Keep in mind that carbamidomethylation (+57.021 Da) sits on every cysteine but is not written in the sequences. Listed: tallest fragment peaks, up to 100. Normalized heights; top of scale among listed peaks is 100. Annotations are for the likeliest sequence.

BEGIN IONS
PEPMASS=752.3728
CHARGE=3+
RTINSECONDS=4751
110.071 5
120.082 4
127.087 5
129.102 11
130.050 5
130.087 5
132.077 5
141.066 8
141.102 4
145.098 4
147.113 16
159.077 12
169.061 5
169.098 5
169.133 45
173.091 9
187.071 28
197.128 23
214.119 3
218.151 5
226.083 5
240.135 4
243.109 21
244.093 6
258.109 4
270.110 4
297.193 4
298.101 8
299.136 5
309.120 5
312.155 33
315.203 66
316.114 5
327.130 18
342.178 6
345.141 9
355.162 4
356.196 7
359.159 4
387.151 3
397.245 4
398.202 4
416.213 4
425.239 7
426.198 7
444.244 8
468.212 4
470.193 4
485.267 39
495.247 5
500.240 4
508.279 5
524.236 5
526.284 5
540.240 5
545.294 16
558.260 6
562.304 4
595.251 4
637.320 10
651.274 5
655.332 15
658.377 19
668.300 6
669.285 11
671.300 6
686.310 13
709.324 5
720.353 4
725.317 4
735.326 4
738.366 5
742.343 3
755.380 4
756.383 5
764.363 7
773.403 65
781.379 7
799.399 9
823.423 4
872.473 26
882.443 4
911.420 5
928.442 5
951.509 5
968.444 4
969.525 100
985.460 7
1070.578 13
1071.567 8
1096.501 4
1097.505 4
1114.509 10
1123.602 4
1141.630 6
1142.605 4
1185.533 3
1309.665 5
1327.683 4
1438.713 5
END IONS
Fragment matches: [(147.113, "y_1 +K"), (218.151, "y_2 +A"), (315.203, "y_3 +P"), (444.244, "y_4 +E"), (545.294, "y_5 +T"), (658.377, "y_6 +L"), (773.403, "y_7 +N(deam)"), (872.473, "y_8 +V"), (969.525, "y_9 +P"), (485.267, "y_9 2+"), (1070.578, "y_10 +T"), (1327.683, "y_13 +GEA"), (187.071, "b_2 +AD"), (244.093, "b_3 +G"), (345.141, "b_4 +T"), (558.260, "b_6 +VN"), (686.310, "b_7 +Q"), (799.399, "b_8 +I"), (928.442, "b_9 +E"), (985.460, "b_10 +G"), (1114.509, "b_11 +E"), (1185.533, "b_12 +A"), (129.102, "y_1-H2O"), (130.087, "y_1-NH3"), (297.193, "y_3-H2O"), (756.383, "y_7-NH3"), (951.509, "y_9-H2O"), (1123.602, "y_11-H2O"), (562.304, "y_11-H2O 2+"), (1309.665, "y_13-H2O"), (655.332, "y_13-H2O 2+"), (1438.713, "y_14-H2O"), (720.353, "y_14-NH3 2+"), (169.061, "b_2-H2O"), (226.083, "b_3-H2O"), (327.130, "b_4-H2O"), (426.198, "b_5-H2O"), (540.240, "b_6-H2O"), (668.300, "b_7-H2O"), (669.285, "b_7-NH3"), (781.379, "b_8-H2O"), (911.420, "b_9-NH3"), (968.444, "b_10-NH3"), (1096.501, "b_11-H2O"), (159.077, "a_2"), (141.102, "int(PA-CO)"), (145.098, "int(AT-CO)"), (169.098, "int(PA)"), (169.133, "int(PV-CO)"), (173.091, "int(AT)"), (197.128, "int(PV)"), (214.119, "int(VN)"), (243.109, "int(NQ)"), (258.109, "int(GEA)"), (298.101, "int(EGE-H2O)"), (312.155, "int(PVN(deam))"), (316.114, "int(EGE)"), (342.178, "int(VNQ)"), (356.196, "int(NQI)"), (359.159, "int(GEAT)"), (387.151, "int(EGEA)"), (425.239, "int(PVN(deam)L)"), (526.284, "int(PVN(deam)LT)"), (1097.505, "b_11-H2O isotope")]
Assignment: ADGTVNQIEGEATPVN(deam)LTEPAK
Conf.: confident
Elemental formula: C95H155N25O38; Calculated monoisotopic mass: 2254.0965 Da; Mass error: +0.0 ppm; Explained intensity: 83%; Bond coverage: 19 of 21; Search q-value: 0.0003; Species: Homo sapiens; Order not shown by the fragments: A1-D2, V5-N6

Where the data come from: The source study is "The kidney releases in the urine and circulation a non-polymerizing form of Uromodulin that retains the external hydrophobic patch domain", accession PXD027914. Species: Homo sapiens. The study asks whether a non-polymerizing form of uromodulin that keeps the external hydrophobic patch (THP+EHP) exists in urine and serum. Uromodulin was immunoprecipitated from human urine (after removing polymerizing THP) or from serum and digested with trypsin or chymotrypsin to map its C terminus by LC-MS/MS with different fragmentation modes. Recorded for this sample: material: urine; method: Orbitrap Exploris 480, FAIMS 3 compensation voltages, 180 min gradient. The protease here was trypsin. The method of fragmentation was HCD.